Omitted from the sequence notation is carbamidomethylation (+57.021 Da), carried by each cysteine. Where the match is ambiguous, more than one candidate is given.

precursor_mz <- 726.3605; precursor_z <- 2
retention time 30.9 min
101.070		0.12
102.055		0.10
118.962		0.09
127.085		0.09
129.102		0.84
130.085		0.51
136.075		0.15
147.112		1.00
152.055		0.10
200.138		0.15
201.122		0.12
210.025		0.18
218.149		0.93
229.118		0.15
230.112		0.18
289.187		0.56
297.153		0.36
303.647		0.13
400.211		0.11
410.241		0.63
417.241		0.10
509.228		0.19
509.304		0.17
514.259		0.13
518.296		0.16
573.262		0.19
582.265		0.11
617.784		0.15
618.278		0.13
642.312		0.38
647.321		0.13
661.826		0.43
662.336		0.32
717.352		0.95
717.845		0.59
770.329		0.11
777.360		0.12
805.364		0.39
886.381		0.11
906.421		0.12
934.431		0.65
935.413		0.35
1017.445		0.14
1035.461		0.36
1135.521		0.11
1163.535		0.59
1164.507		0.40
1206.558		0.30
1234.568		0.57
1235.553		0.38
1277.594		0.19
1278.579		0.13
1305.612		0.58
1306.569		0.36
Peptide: ERVEQYETQAAK 0.99
Modified residues: none
Elemental formula: C61H98N18O23
Intensity explained: 67%
Bond coverage: 8 of 11
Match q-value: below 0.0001
Observed mass: 1450.706 Da
Explained peaks:
y1: 147.112
y2: 218.149
y3: 289.187
y4: 417.241
y5: 518.296
y11++: 661.826
b4: 514.259
b5: 642.312
b7: 934.431
b8: 1035.461
b9: 1163.535
b9++: 582.265
b10: 1234.568
b10++: 617.784
b11: 1305.612
y1-H2O: 129.102
y1-NH3: 130.085
y2-H2O: 200.138
y2-NH3: 201.122
b8-H2O: 1017.445
b8-H2O++: 509.228
b9-H2O++: 573.262
a1: 102.055
p-H2O++: 717.352
p-NH3++: 717.845
internal VE: 229.118
internal TQ: 230.112
immonium Q: 101.070
immonium Y: 136.075

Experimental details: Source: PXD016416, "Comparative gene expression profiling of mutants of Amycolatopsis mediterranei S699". Source organism: Amycolatopsis mediterranei S699. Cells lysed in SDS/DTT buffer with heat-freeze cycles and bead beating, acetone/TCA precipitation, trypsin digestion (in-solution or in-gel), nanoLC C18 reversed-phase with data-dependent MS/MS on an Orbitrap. Sample conditions: material: cells. The peptides come from proteins digested with trypsin. The measurements were made on Q Exactive.